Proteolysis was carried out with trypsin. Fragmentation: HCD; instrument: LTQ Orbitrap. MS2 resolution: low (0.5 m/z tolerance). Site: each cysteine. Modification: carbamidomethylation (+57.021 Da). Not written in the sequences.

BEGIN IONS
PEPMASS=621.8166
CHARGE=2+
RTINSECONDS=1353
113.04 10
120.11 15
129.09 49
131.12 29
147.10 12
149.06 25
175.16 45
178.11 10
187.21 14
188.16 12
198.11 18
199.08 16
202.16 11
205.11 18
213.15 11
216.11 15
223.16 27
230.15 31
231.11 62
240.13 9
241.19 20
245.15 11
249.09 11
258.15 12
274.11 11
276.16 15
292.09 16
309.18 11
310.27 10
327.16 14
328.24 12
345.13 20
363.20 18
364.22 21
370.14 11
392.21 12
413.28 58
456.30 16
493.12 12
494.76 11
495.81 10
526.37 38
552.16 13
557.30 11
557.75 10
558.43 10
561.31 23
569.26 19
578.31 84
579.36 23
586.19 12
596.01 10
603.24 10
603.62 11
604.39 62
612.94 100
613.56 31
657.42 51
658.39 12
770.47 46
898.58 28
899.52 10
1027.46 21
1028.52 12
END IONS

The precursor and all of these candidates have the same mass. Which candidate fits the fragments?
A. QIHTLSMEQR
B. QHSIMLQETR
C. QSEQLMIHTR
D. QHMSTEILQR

QSEQLMIHTR, labeled C. Count of matched b and y ions: 2 for A, 3 for B, 12 for C and 3 for D.

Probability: 99%
Peak assignments: y1+ 175.16 | b2-H2O+ 198.11 | b2+ 216.11 | y2+ 276.16 | b3-H2O+ 327.16 | b3+ 345.13 | y3+ 413.28 | b4-NH3+ 456.30 | y4+ 526.37 | b5-NH3+ 569.26 | prec-H2O++ 612.94 | y5+ 657.42 | y5+ iso1 658.39 | y6+ 770.47 | y7+ 898.58 | y7+ iso1 899.52 | y8+ 1027.46 | y8+ iso1 1028.52